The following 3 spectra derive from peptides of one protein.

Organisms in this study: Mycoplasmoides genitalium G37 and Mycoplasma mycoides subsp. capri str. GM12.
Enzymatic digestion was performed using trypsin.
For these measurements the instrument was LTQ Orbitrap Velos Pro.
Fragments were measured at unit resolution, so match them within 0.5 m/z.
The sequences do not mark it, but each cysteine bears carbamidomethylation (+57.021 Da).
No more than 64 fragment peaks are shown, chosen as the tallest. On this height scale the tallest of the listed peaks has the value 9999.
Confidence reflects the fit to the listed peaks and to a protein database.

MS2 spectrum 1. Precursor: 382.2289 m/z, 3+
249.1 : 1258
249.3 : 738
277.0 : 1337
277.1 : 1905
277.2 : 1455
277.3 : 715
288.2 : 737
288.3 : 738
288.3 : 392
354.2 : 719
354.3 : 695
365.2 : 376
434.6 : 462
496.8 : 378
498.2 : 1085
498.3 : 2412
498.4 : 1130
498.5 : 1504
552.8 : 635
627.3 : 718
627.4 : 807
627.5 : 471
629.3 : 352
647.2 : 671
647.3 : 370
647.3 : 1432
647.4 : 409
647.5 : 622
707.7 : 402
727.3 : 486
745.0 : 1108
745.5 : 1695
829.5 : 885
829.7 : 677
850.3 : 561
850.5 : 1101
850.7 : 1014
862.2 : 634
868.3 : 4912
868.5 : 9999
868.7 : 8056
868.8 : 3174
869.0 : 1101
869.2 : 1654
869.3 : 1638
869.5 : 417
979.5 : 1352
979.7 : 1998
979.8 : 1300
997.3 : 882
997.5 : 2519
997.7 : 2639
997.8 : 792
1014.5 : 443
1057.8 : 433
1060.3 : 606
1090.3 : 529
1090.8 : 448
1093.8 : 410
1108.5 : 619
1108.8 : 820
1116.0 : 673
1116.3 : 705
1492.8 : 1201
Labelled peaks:
249.1 a2
277.1 b2
288.3 y2
498.3 y4
627.4 y5
629.3 b5-H2O
647.3 b5
727.3 b6-NH3
850.5 y7-H2O
868.5 y7
979.7 y8-H2O
997.7 y8
Likeliest peptide: FEIKEPLLR
Est. probability: 0.95

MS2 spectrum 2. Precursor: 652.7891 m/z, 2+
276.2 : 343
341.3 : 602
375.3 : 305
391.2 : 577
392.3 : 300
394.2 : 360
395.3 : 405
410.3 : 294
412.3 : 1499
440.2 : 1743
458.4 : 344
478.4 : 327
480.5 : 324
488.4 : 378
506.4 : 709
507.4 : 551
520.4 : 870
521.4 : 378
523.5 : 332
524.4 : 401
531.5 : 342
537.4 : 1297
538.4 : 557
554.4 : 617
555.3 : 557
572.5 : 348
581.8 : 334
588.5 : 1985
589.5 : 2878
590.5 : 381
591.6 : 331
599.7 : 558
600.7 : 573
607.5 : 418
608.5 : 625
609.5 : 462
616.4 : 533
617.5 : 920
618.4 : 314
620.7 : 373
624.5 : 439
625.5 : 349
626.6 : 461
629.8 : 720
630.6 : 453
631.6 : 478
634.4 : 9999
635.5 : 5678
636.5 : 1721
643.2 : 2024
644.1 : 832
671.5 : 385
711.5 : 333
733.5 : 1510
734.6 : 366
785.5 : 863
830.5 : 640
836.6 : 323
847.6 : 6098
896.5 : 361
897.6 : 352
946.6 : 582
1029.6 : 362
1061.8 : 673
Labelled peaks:
341.3 b3-H2O
440.2 b4-H2O
458.4 b4
520.4 y4
521.4 y4 iso1
554.4 b5-H2O
572.5 b5
588.5 y10++
616.4 y5-H2O
617.5 y5-NH3
618.4 y5-NH3 iso1
634.4 y5
671.5 b6
733.5 y6
734.6 y6 iso1
785.5 b7
830.5 y7-NH3
847.6 y7
896.5 b8-H2O
946.6 y8
1029.6 b9
Likeliest peptide: ENDVNVNEDTR
Est. probability: 0.99

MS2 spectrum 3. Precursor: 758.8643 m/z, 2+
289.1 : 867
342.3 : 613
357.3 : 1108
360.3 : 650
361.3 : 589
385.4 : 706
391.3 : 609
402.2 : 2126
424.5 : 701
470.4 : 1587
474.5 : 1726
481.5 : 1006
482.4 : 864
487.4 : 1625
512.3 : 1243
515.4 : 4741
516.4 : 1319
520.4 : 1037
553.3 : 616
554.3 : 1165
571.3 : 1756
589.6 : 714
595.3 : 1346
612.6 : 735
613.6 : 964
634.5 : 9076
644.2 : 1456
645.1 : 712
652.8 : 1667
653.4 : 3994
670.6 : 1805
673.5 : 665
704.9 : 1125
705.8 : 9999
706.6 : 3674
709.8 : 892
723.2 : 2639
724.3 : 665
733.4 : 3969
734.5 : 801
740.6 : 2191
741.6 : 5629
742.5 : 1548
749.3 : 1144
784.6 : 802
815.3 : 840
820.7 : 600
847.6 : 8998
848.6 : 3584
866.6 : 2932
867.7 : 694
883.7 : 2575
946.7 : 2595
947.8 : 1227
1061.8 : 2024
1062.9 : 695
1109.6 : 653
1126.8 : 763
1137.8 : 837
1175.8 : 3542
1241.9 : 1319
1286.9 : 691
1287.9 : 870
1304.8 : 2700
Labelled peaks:
342.3 b3
391.3 y3
424.5 y7++
520.4 y4
553.3 b5-H2O
634.5 y5
670.6 b6
709.8 y12++
733.4 y6
734.5 y6 iso1
784.6 b7
847.6 y7
848.6 y7 iso1
866.6 b8-NH3
867.7 b8-NH3 iso1
883.7 b8
946.7 y8
947.8 y8 iso1
1061.8 y9
1062.9 y9 iso1
1109.6 b10-NH3
1126.8 b10
1175.8 y10
1241.9 b11
1286.9 y11-H2O
1304.8 y11
Likeliest peptide: VLENDVNVNEDTR
Est. probability: 0.99

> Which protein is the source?
Aspartate--tRNA ligase (aspS, Q6MTR3, Mycoplasma mycoides).

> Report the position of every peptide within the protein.
VLENDVNVNEDTR (107-119), ENDVNVNEDTR (109-119), FEIKEPLLR (260-268).

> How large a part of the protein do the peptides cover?
They cover 4% of the protein, 22 of its 574 residues.